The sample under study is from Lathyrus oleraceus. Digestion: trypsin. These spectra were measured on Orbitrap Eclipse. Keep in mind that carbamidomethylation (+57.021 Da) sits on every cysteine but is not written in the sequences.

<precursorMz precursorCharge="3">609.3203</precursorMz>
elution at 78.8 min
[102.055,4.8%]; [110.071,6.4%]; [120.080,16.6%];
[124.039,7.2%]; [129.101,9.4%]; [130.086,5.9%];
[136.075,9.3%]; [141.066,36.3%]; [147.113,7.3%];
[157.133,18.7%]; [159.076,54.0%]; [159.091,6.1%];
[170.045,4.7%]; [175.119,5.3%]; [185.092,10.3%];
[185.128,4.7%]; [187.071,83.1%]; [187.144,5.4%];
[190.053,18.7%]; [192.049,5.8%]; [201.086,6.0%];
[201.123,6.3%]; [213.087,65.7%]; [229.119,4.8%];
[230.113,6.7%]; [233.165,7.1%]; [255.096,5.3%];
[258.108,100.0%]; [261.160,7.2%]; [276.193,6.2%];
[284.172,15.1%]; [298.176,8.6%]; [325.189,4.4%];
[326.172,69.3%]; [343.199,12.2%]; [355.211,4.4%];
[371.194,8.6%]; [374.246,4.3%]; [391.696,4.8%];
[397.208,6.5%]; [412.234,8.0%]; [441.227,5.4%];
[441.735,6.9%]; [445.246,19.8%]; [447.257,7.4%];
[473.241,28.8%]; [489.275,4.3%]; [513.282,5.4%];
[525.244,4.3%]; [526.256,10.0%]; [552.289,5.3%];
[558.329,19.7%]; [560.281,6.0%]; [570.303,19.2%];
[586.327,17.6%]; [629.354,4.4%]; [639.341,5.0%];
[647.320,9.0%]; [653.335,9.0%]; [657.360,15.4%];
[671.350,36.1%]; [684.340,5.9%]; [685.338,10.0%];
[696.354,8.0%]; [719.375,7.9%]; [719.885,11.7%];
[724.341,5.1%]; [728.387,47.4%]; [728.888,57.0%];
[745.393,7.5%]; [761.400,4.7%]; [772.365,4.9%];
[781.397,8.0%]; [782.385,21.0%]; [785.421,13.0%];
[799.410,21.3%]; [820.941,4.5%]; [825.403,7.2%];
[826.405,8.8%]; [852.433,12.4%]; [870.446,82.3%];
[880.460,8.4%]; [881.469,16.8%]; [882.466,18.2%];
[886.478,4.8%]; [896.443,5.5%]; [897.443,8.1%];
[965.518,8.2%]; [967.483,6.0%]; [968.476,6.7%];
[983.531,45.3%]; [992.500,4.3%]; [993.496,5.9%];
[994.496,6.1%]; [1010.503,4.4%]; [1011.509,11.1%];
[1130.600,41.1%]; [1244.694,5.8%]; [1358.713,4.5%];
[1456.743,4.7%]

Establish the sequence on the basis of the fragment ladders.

The precursor has m/z 609.3203 and charge 3+, which gives a neutral mass of 1824.939 Da.

Here is the y series, read from the C-terminus and starting from water plus a proton (19.018):
y1 147.113: +128.095 = K
y2 284.172: +137.059 = H
y3 355.211: +71.039 = A
y4 412.234: +57.023 = G
y5 513.282: +101.048 = T
y6 570.303: +57.021 = G
y7 671.350: +101.047 = T
y8 799.410: +128.060 = Q
y9 870.446: +71.036 = A
y10 983.531: +113.085 = L/I
y11 1130.600: +147.069 = F
y13 1358.713: +228.113 = a gap, perhaps D + L/I, or E + V, or M + P
From the final y ion to the full peptide (MH+): 467.23 = an unread stretch

From the N-terminus, the b series, with one proton (1.007) as its origin:
b? 187.071: +186.064 = a gap, perhaps W, or A + D, or E + G
b? 258.108: +71.037 = A
b? 371.194: +113.086 = L/I
b? 696.354: +325.160 = an unread stretch

Across the two ladders, b 371.194 to the complement of y 1358.713: 97.05 = P

Together the steps give <gap 186.064>ALP<gap 228.113>FLAQTGTGAHK, with each open stretch written as its mass. L = Leu or Ile.

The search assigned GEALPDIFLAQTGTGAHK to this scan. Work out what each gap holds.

186.064 = GE (calculated 186.064)
228.113 = DI (calculated 228.111)
Whole peptide: calculated 1824.937 Da, measured 1824.939.

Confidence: near certain, 99%
Marked peaks: y1 (147.11), y2 (284.17), y3 (355.21), y4 (412.23), y5 (513.28), y6 (570.30), y7 (671.35), y8 (799.41), y9 (870.45), y10 (983.53), y11 (1130.60), y13 (1358.71), y14++ (728.39), b2 (187.07), b3 (258.11), b4 (371.19), b7 (696.35), y1-H2O (129.10), y1-NH3 (130.09), y6-H2O (552.29), y7-H2O (653.34), y8-H2O (781.40), y8-NH3 (782.39), y8-NH3++ (391.70), y9-H2O (852.43), y10-H2O (965.52), y14-H2O++ (719.38), a2 (159.08), a3 (230.11), a4 (343.20), AL-CO internal (157.13), PD-CO internal (185.09), AL internal (185.13), EA internal (201.09), DI-CO internal (201.12), PD internal (213.09), DI internal (229.12), IF-CO internal (233.17), IF internal (261.16), LPD internal (326.17), IFL internal (374.25), ALPD internal (397.21), PDIF internal (473.24), DIFL internal (489.28), PDIFL internal (586.33), PDIFLA internal (657.36), immonium E (102.06), immonium H (110.07), immonium F (120.08), y14++ M+1 (728.89)